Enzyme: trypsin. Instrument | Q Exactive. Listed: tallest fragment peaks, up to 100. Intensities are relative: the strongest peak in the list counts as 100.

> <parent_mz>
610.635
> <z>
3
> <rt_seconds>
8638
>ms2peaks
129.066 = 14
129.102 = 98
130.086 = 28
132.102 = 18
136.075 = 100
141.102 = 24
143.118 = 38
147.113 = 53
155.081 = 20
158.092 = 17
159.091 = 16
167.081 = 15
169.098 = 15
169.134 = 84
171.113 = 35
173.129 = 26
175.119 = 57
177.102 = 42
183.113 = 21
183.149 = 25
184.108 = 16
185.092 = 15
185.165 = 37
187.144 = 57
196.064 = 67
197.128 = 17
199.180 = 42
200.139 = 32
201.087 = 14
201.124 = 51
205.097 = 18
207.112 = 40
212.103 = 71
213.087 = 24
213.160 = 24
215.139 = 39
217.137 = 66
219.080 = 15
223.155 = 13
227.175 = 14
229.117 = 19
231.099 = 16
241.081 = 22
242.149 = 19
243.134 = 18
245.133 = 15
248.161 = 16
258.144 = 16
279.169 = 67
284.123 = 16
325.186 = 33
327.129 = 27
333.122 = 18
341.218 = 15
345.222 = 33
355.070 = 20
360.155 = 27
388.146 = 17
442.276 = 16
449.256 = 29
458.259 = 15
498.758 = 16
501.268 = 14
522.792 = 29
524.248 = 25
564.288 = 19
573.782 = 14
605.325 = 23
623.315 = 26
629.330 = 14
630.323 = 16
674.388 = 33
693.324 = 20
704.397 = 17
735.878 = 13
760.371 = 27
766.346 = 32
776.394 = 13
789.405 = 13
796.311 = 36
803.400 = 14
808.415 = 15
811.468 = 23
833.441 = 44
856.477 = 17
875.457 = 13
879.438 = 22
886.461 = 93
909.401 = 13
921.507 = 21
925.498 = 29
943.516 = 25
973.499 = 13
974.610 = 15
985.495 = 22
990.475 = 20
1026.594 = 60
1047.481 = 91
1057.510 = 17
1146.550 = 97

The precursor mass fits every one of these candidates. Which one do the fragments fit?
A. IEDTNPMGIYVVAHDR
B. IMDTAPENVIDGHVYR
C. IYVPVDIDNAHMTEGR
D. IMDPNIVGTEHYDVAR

Chosen: D (IMDPNIVGTEHYDVAR). Matched b and y ions by option: 3 for A, 4 for B, 1 for C and 13 for D.

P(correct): 0.99
Peak assignments: imm. Y (136.075); y(1)-NH3 (158.092); y(1) (175.119); a(2) (217.137); b(2) (245.133); internal VGT (258.144); internal PNI (325.186); internal DPN (327.129); y(3) (345.222); b(3) (360.155); y(9)^2+ (524.248); y(10)^2+ (573.782); y(5) (623.315); y(11)^2+ (630.323); y(13)^2+ (735.878); y(6) (760.371); y(8) (990.475); y(9) (1047.481); y(10) (1146.550)